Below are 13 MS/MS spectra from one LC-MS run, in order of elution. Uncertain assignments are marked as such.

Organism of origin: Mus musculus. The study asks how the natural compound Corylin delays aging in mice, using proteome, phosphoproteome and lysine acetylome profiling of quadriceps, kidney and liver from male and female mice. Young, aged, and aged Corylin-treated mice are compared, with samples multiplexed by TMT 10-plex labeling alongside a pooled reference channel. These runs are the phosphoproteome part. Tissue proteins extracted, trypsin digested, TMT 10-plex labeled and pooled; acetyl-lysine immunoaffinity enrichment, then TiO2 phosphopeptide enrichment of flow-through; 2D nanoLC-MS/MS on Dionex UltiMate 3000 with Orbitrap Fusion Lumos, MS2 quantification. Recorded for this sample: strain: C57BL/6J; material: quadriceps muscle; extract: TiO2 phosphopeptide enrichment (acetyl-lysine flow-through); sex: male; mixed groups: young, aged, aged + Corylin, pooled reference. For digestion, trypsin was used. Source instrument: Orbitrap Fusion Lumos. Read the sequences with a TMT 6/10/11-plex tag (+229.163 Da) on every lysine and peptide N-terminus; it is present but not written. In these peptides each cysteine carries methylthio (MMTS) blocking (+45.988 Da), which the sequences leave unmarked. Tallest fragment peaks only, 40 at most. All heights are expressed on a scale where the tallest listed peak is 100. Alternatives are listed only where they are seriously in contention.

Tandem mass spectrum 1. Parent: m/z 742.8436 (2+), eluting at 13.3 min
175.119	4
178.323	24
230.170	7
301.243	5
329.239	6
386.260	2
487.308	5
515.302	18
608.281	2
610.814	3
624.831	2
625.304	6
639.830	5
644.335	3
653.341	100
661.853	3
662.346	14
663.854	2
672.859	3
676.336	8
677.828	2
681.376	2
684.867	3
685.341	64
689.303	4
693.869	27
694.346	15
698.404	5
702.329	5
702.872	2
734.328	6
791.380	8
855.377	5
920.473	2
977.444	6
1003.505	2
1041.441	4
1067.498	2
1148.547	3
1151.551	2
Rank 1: none found

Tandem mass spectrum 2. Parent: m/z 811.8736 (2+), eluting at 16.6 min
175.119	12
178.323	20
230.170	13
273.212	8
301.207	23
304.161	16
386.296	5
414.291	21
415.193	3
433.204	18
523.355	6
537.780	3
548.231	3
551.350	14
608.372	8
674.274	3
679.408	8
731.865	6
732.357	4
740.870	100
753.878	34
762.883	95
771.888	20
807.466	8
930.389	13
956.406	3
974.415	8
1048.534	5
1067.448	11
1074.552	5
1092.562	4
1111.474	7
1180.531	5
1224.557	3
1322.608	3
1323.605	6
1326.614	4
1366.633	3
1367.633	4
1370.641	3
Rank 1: ALHGAQTS[+79.9663]DEER (prob. 65%) / ALHGAQT[+79.9663]SDEER (prob. 35%)
Annotated peaks (first sequence):
y1 175.119
tag ion 230.170
a1 273.212
b1 301.207
y2 304.161
a2 386.296
b2 414.291
y3-18 415.193
y3 433.204
a3 523.355
y4 548.231
b3 551.350
b4 608.372
b5 679.408
prec-98(2+) 762.883
b6 807.466
y9-98 974.415
b9-98 1092.562
y10-98 1111.474
y11-98 1224.557

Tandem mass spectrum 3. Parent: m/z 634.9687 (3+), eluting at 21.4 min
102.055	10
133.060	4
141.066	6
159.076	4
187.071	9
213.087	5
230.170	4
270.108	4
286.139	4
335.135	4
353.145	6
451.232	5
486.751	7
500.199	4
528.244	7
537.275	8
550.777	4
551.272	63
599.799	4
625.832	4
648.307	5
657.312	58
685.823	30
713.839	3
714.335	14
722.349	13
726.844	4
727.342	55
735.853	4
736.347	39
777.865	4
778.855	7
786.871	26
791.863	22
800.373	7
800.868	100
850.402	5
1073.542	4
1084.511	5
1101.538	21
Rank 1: unidentified

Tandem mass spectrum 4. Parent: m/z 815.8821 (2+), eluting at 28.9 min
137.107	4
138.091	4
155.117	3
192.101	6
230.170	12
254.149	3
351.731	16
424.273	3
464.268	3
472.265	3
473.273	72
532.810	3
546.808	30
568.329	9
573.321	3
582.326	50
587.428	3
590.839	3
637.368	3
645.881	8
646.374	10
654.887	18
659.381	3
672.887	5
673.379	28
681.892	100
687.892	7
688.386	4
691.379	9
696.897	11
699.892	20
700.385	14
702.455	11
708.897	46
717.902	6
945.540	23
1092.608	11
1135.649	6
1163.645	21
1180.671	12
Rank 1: unknown

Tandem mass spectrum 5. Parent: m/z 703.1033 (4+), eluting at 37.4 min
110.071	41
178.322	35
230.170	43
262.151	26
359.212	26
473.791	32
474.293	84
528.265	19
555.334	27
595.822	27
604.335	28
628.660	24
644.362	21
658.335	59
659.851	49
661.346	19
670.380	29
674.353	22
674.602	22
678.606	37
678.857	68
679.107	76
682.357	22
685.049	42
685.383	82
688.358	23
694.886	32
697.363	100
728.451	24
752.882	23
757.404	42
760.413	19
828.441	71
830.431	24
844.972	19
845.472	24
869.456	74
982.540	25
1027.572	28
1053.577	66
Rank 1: EPVQGEIAHQPLQPTGPSS[+79.9663]RESR (prob. 35%) / EPVQGEIAHQPLQPTGPS[+79.9663]SRESR (prob. 35%) / EPVQGEIAHQPLQPT[+79.9663]GPSSRESR (prob. 20%) / another sequence or form (prob. 10%)
Annotated peaks (first sequence):
immonium H 110.071
tag ion 230.170
y2 262.151
b1 359.212
y10-98(2+) 528.265
b3 555.334
b9(2+) 595.822
b10(2+) 659.851
prec-98(4+) 678.606
prec-98(4+)+i 678.857
prec-98(4+)+2i 679.107
y13-98(2+) 697.363
b6 869.456
b7 982.540
b8 1053.577

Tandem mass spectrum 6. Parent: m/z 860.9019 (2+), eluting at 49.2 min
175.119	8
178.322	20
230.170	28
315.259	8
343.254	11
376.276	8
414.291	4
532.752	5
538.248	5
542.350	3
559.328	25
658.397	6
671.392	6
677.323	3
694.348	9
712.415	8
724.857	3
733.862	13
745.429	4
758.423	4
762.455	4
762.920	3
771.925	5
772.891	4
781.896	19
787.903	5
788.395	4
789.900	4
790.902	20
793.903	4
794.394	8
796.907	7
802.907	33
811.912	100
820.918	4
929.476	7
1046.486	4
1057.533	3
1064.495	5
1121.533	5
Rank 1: ITDVSS[+79.9663]DRCTIR (prob. 95%) / ITDVS[+79.9663]SDRCTIR (prob. 5%)
Annotated peaks (first sequence):
y1 175.119
tag ion 230.170
a1 315.259
b1 343.254
y9-98(2+) 532.752
y4 538.248
b3 559.328
b4 658.397
y5-17 677.323
y5 694.348
b11-98(2+) 724.857
b5 745.429
prec-98(2+) 811.912
b7-98 929.476
y9-98 1064.495

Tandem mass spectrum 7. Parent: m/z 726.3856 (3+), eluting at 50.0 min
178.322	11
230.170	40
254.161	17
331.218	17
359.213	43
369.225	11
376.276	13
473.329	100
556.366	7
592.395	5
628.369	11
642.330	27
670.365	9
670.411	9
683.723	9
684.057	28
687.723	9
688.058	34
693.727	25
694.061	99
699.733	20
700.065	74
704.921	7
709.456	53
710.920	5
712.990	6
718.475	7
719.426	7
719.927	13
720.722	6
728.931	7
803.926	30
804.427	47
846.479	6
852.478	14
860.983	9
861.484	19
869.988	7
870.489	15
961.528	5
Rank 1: EPGEPPLFSRPST[+79.9663]PK (prob. 85%) / EPGEPPLFSRPS[+79.9663]TPK (prob. 5%)
Annotated peaks (first sequence):
tag ion 230.170
a1 331.218
b1 359.213
y1 376.276
y2 473.329
y3-98 556.366
b4 642.330
b10(2+) 670.365
prec-98(3+) 693.727
y11-98(2+) 719.426
b13-98(2+) 803.926
b13-98(2+)+i 804.427
y14-98(2+) 860.983

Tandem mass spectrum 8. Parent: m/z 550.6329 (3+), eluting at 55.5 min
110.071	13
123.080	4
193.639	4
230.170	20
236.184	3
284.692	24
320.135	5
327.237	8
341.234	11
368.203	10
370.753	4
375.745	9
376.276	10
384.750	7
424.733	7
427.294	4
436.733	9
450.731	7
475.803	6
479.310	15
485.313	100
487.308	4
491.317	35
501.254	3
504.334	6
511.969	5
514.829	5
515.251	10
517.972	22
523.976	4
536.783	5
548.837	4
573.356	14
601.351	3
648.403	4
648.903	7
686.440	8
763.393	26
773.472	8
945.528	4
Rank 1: RLS[+79.9663]LSLS[+79.9663]QK (prob. 95%)
Annotated peaks:
b1(2+) 193.639
tag ion 230.170
b3-98(2+) 284.692
b4-98(2+) 341.234
y1 376.276
b5-98(2+) 384.750
b5-18(2+) 424.733
y2-17 487.308
y2 504.334
prec-98(3+) 517.972
y3-98 573.356
y4-98 686.440
y5-98 773.472

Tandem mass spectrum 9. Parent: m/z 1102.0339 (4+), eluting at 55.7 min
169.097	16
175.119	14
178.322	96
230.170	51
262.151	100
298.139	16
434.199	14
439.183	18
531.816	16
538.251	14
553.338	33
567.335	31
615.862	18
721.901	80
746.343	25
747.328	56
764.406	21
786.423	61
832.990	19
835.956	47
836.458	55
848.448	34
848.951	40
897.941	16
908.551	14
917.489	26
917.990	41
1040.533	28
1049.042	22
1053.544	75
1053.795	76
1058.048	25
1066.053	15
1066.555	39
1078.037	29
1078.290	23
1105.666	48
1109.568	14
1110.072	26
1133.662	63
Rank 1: GPARPSLPGAPPDEVYLS[+79.9663]DSPAEPAPVKTGS[+79.9663]PSQGDSR (prob. 45%) / GPARPSLPGAPPDEVYLSDS[+79.9663]PAEPAPVKTGS[+79.9663]PSQGDSR (prob. 30%) / GPARPSLPGAPPDEVYLS[+79.9663]DSPAEPAPVKT[+79.9663]GSPSQGDSR (prob. 5%) / another sequence or form (prob. 20%)
Annotated peaks (first sequence):
y1 175.119
tag ion 230.170
y2 262.151
internal PAE 298.139
y4 434.199
internal PPDE 439.183
b9(2+) 531.816
internal PPDEV 538.251
b10(2+) 567.335
b11(2+) 615.862
b13(2+) 721.901
y7 746.343
b14(2+) 786.423
b15(2+) 835.956
b15(2+)+i 836.458
b7 908.551
b16(2+) 917.489
b16(2+)+i 917.990
b19-98(2+) 1066.053
a10 1105.666
b20-98(2+) 1109.568
b20-98(2+)+i 1110.072
b10 1133.662

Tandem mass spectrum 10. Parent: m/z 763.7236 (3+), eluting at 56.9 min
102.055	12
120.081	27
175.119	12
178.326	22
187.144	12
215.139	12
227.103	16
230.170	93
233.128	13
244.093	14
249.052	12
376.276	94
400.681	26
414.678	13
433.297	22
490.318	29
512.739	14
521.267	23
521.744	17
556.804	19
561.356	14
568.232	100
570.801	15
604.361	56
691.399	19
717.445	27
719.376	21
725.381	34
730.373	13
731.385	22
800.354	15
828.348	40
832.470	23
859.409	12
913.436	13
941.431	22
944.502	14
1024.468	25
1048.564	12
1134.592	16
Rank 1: S[+79.9663]GNPYITLSSQDINNK (prob. 99%)
Annotated peaks:
internal IT-28 187.144
internal IT 215.139
tag ion 230.170
internal QD 244.093
y1 376.276
y2 490.318
b3 568.232
y3 604.361
y4 717.445
b5-98 730.373
a5 800.354
b5 828.348
y5 832.470
a6 913.436
b6 941.431
b7-98 944.502
b7-18 1024.468
y8 1134.592

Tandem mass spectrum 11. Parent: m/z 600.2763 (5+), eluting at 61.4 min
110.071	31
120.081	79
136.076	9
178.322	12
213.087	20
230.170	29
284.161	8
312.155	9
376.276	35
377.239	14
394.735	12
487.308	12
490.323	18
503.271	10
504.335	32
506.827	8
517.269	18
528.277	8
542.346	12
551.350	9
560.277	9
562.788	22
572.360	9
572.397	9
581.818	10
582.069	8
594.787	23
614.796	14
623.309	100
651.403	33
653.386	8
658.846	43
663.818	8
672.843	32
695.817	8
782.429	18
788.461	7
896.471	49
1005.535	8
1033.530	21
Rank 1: FIYENHPDVFSDSS[+79.9663]M[+15.9949]DHFQK (prob. 65%) / FIYENHPDVFS[+79.9663]DSSM[+15.9949]DHFQK (prob. 20%) / FIYENHPDVFSDS[+79.9663]SM[+15.9949]DHFQK (prob. 15%)
Annotated peaks (first sequence):
immonium H 110.071
immonium F 120.081
immonium Y 136.076
internal PD 213.087
tag ion 230.170
internal PDV 312.155
y1 376.276
b1 377.239
y4(2+) 394.735
y2-17 487.308
b2 490.323
y2 504.335
b6(2+) 517.269
y7-98(2+) 560.277
b8-17(2+) 614.796
b8(2+) 623.309
y3 651.403
b3 653.386
b9(2+) 672.843
b4 782.429
y4 788.461
b5 896.471
a6 1005.535
b6 1033.530

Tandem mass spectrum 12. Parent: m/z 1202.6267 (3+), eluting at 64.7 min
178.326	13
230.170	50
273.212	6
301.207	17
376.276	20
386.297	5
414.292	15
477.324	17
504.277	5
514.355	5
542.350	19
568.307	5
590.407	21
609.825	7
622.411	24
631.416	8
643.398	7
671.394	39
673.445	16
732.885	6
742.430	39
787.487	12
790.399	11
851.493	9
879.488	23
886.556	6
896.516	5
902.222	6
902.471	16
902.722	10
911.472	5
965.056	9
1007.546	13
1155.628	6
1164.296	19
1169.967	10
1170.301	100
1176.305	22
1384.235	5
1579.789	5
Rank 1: ALQEAHQQTLDDLQAEEDKVNT[+79.9663]LTK (prob. 99%)
Annotated peaks:
tag ion 230.170
a1 273.212
b1 301.207
y1 376.276
a2 386.297
b2 414.292
y2 477.324
b7(2+) 504.277
a3 514.355
b3 542.350
b8(2+) 568.307
y3 590.407
b9-18(2+) 609.825
y7-98(2+) 622.411
a4 643.398
b4 671.394
y4-98 673.445
b11(2+) 732.885
b5 742.430
y5-98 787.487
b12(2+) 790.399
a6 851.493
b6 879.488
y6-98 886.556
y13-98(2+) 965.056
b7 1007.546
prec-98(3+) 1169.967
b12 1579.789

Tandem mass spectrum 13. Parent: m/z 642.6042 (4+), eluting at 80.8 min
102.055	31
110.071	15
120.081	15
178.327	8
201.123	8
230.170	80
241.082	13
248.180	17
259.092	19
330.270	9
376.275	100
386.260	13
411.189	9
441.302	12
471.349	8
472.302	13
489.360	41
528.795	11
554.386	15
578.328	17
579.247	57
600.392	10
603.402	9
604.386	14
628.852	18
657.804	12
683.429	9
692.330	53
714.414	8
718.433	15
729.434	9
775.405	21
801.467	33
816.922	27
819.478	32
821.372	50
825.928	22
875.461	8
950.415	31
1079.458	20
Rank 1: CAELEEELKTVTNNLK (prob. 99%)
Annotated peaks:
immonium E 102.055
internal TV 201.123
tag ion 230.170
internal EE-18 241.082
internal EE 259.092
y1 376.275
y2-18 471.349
y2 489.360
b3 579.247
internal ELK 600.392
y3 603.402
b4 692.330
internal EELK 729.434
b9(2+) 775.405
y5-17 801.467
b10-18(2+) 816.922
b5 821.372
b10(2+) 825.928
b11(2+) 875.461
b6 950.415
b7 1079.458